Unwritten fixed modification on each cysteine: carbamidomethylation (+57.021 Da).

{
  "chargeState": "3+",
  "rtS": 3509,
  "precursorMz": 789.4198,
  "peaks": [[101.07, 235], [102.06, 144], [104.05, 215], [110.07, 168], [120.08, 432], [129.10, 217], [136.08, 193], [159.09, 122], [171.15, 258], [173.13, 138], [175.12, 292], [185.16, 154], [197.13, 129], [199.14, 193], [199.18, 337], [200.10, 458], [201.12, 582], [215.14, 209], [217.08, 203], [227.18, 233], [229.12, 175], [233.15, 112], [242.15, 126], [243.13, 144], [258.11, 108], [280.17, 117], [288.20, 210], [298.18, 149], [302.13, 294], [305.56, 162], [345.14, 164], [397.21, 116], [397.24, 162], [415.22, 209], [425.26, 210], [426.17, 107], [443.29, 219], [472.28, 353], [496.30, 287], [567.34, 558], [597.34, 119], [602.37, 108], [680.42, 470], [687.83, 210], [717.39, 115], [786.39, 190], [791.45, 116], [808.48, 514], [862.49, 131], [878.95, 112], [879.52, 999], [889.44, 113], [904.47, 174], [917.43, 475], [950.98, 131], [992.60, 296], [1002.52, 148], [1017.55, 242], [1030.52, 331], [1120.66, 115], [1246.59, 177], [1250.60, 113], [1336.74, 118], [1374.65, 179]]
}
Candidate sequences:
- IRELCGGMISEQIAQLAAHLR (0.99)
Modified residues: only the fixed ones; Chemical formula: C100H172N32O30S2; Theoretical neutral mass: 2365.2359 Da; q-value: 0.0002; From protein: Collagen, type IX, alpha 3 (Col9a3, A2ACT7); Location: 521-541
What each peak is: 175.12 y1, 288.20 y2, 425.26 y3, 496.30 y4, 567.34 y5, 680.42 y6, 808.48 y7, 879.52 y8, 992.60 y9, 1120.66 y10, 1336.74 y12, 786.39 b7, 917.43 b8, 1030.52 b9, 1246.59 b11, 1374.65 b12, 687.83 b12++, 791.45 y7-NH3, 862.49 y8-NH3, 889.44 a8, 1002.52 a9, 173.13 int IS-CO, 200.10 int AQ, 201.12 int IS, 215.14 int EL-CO, 217.08 int SE, 242.15 int QI, 243.13 int EL, 258.11 int EQ, 345.14 int SEQ, 101.07 imm Q, 102.06 imm E, 104.05 imm M, 110.07 imm H

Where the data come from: Biological source: Mus musculus. Experimental condition: treatment: pulsed SILAC heavy lysine diet. The proteins had been digested by trypsin. Note that fragmentation was by HCD.